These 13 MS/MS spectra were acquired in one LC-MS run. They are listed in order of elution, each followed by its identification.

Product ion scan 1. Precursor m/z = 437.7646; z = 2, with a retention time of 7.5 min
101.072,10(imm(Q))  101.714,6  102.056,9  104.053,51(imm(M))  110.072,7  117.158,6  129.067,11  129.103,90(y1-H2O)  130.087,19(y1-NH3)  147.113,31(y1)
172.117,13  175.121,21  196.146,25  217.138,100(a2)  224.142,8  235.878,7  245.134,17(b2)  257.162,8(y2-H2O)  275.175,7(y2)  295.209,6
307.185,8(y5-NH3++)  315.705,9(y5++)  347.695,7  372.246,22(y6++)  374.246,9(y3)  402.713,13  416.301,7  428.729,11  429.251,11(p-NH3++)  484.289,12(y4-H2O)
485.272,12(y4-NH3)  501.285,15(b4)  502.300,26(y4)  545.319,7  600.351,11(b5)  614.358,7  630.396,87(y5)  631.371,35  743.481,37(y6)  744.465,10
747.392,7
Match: MLKQVQK, 0.99
Calculated monoisotopic mass: 873.5106 Da
Protein match: Nucleoid-associated protein SAMN02745219_02096 (SAMN02745219_02096, A0A1M6HTV7)

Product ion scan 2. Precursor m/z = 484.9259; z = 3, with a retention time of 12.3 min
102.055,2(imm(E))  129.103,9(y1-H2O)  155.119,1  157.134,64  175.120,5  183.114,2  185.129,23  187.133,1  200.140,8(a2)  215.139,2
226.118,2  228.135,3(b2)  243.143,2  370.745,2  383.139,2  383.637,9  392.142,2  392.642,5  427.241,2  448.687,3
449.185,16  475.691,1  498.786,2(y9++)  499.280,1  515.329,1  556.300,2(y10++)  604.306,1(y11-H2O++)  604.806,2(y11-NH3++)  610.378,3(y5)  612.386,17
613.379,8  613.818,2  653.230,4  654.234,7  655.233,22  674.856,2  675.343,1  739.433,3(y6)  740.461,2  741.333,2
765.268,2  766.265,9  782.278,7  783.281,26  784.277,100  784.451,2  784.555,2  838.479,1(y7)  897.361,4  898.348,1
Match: NLNDGTVEGIRHK, 0.90
Calculated monoisotopic mass: 1451.7481 Da

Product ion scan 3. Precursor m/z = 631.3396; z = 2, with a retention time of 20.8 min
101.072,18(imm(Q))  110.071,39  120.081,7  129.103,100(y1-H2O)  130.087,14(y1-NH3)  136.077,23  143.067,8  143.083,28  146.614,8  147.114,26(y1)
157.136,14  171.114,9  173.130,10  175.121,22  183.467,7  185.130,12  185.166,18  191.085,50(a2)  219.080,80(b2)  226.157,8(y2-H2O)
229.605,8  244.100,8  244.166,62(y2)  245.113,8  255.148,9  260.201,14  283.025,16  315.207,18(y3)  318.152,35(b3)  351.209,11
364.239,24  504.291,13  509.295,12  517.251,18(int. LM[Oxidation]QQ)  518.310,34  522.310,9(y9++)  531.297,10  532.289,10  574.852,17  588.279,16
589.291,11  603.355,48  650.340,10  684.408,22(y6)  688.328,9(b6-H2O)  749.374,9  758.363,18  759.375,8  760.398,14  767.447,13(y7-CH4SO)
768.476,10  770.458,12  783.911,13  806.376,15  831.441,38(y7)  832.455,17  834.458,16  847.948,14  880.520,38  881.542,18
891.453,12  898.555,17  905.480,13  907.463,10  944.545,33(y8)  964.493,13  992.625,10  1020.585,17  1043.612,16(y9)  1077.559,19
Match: SMVLM[Oxidation]QQLAPK, 0.99
Calculated monoisotopic mass: 1260.6570 Da
Protein match: YidC/Oxa1 family membrane protein insertase (SAMN02745219_00795, A0A1M6D253)

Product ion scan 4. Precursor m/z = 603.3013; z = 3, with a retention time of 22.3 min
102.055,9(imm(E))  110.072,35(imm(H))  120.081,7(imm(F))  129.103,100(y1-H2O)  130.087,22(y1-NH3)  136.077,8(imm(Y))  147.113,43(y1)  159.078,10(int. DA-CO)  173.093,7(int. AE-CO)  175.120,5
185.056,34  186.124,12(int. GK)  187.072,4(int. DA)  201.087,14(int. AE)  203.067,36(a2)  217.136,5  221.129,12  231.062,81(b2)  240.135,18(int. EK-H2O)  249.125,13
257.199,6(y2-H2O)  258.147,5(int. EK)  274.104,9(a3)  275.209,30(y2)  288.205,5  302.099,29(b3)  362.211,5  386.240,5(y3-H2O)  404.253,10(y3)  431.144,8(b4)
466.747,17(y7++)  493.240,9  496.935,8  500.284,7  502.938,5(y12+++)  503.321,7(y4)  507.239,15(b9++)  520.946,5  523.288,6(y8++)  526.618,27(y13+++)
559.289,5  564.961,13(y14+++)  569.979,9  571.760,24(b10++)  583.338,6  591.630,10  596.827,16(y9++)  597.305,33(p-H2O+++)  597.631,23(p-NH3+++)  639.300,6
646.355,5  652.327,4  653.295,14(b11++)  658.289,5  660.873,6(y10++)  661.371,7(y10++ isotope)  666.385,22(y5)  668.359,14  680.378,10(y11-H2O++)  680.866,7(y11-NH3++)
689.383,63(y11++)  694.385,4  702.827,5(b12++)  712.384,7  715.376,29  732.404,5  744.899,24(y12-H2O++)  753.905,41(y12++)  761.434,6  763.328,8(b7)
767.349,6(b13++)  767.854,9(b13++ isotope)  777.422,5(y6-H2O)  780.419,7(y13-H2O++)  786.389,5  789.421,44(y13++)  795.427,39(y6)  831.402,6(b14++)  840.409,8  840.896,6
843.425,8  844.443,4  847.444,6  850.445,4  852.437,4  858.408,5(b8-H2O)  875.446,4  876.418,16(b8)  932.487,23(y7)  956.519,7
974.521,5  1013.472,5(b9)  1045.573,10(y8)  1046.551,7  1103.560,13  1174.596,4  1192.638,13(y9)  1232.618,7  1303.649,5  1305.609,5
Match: DDAEGKFLHEYVEKK, 0.99
Calculated monoisotopic mass: 1806.8788 Da

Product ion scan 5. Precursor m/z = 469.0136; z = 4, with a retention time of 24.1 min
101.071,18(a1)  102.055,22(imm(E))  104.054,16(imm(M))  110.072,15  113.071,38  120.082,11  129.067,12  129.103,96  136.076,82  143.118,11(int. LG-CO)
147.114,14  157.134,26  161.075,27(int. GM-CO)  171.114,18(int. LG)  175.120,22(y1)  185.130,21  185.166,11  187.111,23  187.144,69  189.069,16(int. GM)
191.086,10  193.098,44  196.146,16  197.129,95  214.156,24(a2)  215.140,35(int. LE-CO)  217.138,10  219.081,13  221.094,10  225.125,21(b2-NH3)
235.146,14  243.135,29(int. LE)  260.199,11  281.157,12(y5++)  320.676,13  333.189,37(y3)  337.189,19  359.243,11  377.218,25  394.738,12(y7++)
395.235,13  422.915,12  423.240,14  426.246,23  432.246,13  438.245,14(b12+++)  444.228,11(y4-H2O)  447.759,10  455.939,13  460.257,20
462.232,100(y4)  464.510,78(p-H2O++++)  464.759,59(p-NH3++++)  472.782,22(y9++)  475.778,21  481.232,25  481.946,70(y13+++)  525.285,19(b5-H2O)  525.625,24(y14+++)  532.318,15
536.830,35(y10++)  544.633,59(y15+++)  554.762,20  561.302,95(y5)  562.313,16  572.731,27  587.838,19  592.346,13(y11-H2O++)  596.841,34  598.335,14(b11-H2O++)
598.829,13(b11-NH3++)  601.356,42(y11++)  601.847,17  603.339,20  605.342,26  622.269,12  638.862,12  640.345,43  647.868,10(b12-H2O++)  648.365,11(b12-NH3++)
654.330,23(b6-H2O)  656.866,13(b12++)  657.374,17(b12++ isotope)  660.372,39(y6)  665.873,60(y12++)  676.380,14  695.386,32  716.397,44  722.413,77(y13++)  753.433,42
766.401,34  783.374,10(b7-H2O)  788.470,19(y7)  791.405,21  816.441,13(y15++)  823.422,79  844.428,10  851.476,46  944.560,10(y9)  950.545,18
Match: QLGMLEEKGVKVVEASR, 0.99
Calculated monoisotopic mass: 1872.0139 Da
Protein match: Zinc transport system substrate-binding protein (SAMN02745219_02043, A0A1M6HM04)

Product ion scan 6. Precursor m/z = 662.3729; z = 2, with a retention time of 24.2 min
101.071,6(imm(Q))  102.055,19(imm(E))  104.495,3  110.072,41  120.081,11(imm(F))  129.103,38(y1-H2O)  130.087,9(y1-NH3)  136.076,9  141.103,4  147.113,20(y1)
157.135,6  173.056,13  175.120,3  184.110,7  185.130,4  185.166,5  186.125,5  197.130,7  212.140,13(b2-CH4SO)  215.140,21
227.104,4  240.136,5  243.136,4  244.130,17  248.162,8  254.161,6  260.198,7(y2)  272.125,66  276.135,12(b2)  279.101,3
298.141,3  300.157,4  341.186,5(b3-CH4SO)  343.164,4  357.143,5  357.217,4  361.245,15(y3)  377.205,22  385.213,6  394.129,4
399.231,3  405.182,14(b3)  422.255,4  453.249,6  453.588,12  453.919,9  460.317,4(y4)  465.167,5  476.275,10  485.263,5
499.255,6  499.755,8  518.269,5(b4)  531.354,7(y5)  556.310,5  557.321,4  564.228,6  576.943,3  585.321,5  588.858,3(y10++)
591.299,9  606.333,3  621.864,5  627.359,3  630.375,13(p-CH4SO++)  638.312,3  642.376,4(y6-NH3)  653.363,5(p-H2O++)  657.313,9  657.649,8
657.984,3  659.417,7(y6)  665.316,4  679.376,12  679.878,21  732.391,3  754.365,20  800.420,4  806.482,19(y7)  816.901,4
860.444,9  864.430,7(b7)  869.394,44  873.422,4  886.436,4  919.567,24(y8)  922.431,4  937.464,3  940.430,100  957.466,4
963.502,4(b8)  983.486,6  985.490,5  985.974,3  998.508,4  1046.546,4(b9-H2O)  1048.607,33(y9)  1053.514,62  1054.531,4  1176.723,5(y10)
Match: M[Oxidation]KELFQAVTIK, 0.99
Calculated monoisotopic mass: 1322.7268 Da
Protein match: Molybdopterin molybdenumtransferase (SAMN02745219_01156, A0A1M6E9V3)
Apparently also in the isolation window: DGVIADYDVTEK (2+), giving b2 173.056, b3 272.125, y3 377.205, b4 385.213, y4 476.275, y5 591.299, y6 754.365, y7 869.394, y8 940.430, y9 1053.514

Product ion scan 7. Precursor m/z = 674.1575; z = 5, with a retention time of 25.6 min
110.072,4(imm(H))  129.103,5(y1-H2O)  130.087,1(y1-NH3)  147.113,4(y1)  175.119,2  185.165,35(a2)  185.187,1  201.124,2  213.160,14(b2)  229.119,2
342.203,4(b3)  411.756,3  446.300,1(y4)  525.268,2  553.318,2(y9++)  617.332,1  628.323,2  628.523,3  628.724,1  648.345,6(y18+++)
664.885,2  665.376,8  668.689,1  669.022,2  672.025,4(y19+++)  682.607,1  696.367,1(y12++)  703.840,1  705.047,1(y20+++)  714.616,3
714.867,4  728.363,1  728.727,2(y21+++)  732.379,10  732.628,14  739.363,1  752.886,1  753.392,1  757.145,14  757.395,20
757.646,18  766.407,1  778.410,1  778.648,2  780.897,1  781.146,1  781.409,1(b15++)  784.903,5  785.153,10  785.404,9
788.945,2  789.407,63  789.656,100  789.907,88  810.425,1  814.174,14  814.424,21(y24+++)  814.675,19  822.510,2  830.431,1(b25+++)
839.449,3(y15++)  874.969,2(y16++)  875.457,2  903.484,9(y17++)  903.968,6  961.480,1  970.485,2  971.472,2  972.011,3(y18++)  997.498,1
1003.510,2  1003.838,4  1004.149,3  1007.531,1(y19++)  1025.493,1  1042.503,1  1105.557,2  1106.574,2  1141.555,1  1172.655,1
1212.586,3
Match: LVEVAEREGAEAVAHGATGKGNDQVRFELSVK, 0.90
Calculated monoisotopic mass: 3365.7328 Da
Protein match: Argininosuccinate synthase (argG, A0A1M6J1U4)

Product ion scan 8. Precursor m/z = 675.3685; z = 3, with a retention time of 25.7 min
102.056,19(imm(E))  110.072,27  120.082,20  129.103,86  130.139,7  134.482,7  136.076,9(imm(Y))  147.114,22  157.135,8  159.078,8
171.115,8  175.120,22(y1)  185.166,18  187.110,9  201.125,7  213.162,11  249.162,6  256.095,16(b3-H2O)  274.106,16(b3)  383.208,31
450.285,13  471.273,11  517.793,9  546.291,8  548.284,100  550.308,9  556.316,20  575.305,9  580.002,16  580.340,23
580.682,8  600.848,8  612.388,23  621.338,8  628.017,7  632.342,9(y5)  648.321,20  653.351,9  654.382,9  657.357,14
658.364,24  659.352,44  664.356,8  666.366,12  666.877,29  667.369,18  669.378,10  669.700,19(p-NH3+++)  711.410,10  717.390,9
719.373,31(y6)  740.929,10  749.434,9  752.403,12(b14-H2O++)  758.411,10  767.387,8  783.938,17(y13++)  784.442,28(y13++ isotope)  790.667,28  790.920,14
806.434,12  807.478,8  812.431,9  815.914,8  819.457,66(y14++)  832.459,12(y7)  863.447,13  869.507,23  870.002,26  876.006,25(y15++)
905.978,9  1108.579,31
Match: GSELASYRLSKISETLNR, 0.90
Calculated monoisotopic mass: 2023.0698 Da
Protein match: Putative adenylylsulfate reductase-associated electron transfer protein QmoB (SAMN02745219_03060, A0A1M6L585)

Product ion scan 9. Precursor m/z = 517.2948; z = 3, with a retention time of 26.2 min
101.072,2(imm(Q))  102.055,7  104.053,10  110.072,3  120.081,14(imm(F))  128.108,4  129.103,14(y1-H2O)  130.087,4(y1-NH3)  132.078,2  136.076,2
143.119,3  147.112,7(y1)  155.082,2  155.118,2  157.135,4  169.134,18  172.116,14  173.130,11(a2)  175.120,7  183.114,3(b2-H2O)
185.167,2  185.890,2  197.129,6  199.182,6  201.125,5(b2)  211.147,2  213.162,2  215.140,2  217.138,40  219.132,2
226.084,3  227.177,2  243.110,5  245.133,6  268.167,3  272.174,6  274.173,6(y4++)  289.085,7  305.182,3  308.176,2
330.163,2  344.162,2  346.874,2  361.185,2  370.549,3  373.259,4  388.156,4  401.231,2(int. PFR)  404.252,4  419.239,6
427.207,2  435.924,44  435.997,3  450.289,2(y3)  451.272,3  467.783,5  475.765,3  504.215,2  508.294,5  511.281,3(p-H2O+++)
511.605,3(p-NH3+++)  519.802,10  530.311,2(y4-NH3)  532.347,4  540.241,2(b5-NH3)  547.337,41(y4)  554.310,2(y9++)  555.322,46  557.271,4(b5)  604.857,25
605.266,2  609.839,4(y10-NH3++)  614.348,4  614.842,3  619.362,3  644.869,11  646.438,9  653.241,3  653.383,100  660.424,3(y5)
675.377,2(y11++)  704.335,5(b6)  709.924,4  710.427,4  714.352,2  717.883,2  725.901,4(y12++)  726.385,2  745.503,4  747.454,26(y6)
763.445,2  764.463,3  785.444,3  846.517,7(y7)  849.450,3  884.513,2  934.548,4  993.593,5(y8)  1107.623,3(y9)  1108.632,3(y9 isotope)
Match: VTNQNFVSIPFRK, 0.90
Calculated monoisotopic mass: 1548.8413 Da
Protein match: Transposase, IS605 OrfB family, central region (SAMN02745219_00708, A0A1M6CPI9)

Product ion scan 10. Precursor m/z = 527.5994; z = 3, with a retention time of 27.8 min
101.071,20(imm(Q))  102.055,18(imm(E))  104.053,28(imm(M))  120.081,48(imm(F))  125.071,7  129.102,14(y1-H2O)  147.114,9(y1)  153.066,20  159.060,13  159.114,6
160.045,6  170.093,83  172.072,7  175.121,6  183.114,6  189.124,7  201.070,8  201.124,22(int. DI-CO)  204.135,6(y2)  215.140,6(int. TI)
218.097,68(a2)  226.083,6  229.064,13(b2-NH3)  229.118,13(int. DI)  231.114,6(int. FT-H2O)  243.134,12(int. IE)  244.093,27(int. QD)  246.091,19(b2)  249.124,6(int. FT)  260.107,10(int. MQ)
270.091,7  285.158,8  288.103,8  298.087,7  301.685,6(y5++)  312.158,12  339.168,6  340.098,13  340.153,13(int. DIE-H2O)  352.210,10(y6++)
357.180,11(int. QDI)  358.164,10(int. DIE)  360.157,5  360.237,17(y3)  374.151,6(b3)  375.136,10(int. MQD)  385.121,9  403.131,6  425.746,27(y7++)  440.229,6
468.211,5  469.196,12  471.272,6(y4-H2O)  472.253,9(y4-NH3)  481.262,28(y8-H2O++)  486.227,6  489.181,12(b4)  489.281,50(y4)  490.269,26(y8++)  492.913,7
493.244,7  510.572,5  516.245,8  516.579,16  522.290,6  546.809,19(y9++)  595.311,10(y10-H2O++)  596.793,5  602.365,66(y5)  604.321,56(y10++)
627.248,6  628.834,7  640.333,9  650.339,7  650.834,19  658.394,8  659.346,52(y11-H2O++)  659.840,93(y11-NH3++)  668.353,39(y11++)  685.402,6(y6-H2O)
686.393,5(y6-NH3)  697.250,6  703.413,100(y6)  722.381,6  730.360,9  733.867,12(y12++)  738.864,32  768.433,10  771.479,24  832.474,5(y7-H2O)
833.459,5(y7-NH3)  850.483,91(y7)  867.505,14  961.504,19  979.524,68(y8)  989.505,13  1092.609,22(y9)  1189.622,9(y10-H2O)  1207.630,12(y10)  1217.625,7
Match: NMQDIEFTIERGK, 0.99
Calculated monoisotopic mass: 1579.7664 Da
Protein match: Pyruvate, phosphate dikinase (GFC01_02845, A0A6N7INL0)

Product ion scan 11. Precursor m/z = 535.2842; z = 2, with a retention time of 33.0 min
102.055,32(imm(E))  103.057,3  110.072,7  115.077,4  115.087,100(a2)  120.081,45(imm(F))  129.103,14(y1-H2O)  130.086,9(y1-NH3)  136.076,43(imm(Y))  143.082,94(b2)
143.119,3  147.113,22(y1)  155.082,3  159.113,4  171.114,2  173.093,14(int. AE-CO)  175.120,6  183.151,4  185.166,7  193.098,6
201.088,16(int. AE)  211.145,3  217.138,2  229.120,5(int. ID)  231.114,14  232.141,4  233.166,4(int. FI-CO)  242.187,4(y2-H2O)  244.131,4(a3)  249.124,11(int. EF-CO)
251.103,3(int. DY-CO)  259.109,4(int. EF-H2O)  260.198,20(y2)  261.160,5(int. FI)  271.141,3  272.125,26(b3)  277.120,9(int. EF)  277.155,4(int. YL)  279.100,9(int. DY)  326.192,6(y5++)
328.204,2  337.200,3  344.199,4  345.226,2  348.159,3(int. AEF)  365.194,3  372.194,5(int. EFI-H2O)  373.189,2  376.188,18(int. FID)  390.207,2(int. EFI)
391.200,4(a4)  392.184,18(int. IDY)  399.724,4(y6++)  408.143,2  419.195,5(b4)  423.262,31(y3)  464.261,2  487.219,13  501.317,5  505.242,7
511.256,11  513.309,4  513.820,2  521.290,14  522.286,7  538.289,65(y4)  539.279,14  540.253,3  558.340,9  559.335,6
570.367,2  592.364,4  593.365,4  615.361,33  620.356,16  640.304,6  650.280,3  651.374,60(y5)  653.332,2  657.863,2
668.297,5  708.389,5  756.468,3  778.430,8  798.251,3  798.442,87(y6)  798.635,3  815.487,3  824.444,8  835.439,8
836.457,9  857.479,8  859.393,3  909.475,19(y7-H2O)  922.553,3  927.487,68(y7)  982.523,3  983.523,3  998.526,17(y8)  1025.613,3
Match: AAEFIDYLK, 0.99
Calculated monoisotopic mass: 1068.5492 Da
Protein match: Transcriptional regulator, IclR family (SAMN02745219_02379, A0A1M6INQ4)
Apparently also in the isolation window: HGGIVGVFGYGGGVIGR (3+), giving y1 175.120, y2 232.141, y3 345.226, b4 365.194, b5 464.261, y5 501.317, y6 558.340, y7 615.361, b7 620.356, b9 824.444

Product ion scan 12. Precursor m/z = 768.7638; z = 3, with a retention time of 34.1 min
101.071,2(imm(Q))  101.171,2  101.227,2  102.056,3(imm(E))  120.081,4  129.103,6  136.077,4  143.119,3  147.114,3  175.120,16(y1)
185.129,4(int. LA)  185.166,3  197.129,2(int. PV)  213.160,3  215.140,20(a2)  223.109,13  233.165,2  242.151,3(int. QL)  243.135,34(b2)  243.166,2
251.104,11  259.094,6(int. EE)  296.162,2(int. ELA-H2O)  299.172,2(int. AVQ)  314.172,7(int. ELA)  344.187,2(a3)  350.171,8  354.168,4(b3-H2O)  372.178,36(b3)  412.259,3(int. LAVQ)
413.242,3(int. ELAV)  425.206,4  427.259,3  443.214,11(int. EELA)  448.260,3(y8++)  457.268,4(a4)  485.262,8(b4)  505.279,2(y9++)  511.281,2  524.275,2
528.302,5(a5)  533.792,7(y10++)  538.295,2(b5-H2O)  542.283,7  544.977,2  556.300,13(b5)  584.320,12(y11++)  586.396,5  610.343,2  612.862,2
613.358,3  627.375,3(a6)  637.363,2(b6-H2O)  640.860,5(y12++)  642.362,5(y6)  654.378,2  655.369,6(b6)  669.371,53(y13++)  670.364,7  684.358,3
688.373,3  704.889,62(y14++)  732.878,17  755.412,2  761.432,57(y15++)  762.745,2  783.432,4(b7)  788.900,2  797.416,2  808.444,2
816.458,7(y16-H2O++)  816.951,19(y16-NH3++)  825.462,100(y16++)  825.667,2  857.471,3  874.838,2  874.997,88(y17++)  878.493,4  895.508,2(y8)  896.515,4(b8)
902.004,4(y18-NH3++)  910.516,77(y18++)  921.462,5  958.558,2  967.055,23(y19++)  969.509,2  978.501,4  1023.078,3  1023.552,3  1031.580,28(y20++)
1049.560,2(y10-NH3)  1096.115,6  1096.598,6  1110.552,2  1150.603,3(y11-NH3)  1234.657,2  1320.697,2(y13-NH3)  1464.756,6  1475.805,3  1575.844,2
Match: LEELAVQLAGITGNPRPVVGDR, 0.99
Calculated monoisotopic mass: 2303.2597 Da
Protein match: Nicotinate-nucleotide--dimethylbenzimidazole phosphoribosyltransferase (cobT, A0A1M6EZJ1)

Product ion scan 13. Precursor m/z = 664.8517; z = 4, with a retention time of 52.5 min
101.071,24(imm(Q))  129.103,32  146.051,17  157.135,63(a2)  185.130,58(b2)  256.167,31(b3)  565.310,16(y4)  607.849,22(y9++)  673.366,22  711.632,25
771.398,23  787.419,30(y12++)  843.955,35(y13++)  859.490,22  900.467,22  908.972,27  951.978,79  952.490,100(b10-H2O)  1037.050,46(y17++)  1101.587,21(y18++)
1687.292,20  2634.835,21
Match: ALAAQEGISELTEEHWKVVNYLR, 0.90
Calculated monoisotopic mass: 2655.3657 Da
Protein match: tRNA 2-thiouridine synthesizing protein E (SAMN02745219_00880, A0A1M6DA88)

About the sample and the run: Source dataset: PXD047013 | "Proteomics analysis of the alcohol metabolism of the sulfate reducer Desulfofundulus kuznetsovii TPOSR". The biological source of the sample is Desulfofundulus sp. TPOSR. The proteins underwent trypsin digestion. The instrument was Orbitrap Exploris 480, and the fragmentation method was HCD.